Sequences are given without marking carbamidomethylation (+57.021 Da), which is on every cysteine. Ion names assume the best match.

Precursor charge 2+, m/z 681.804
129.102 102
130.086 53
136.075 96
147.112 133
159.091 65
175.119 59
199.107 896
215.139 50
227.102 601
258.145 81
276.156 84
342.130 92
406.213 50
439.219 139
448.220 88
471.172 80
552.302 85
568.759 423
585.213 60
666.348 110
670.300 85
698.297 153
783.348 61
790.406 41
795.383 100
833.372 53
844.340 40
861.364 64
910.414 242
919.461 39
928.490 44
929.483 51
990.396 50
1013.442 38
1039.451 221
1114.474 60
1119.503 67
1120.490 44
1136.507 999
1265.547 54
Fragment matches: y1 +K at 147.112, y2 +E at 276.156, y3 +Y at 439.219, y4 +L at 552.302, y5 +N at 666.348, y6 +E at 795.383, y7 +D at 910.414, y8 +E at 1039.451, y9 +P at 1136.507, y9 2+ at 568.759, y10 +E at 1265.547, b2 +PE at 227.102, y1-H2O at 129.102, y1-NH3 at 130.086, y2-H2O at 258.145, a2 at 199.107, int PED at 342.130, int EPED at 471.172, int PEDEN at 585.213, int PEDENL at 698.297, Imm-Y at 136.075
Top candidate: PEPEDENLYEK (secure, 99%)
Modifications: none | Elemental formula: C59H87N13O24 | Theoretical neutral mass: 1361.5987 Da | Intensity explained: 82% | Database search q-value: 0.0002 | Protein: NADH dehydrogenase [ubiquinone] 1 beta subcomplex subunit 11, mitochondrial (NDUFB11, Q9NX14) | Residues: 59-69 | Organism: Homo sapiens | Precursor neutral mass: 1361.593 Da

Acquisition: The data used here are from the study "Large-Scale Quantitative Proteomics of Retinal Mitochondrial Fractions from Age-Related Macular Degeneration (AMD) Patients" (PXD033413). The material is from Homo sapiens. The sample: material: retinal pigment epithelium, organelle-enriched fraction; clinical group: early AMD (Minnesota Grading System stage 2). Peptides were produced with trypsin as the protease. Measured on Orbitrap Fusion Lumos.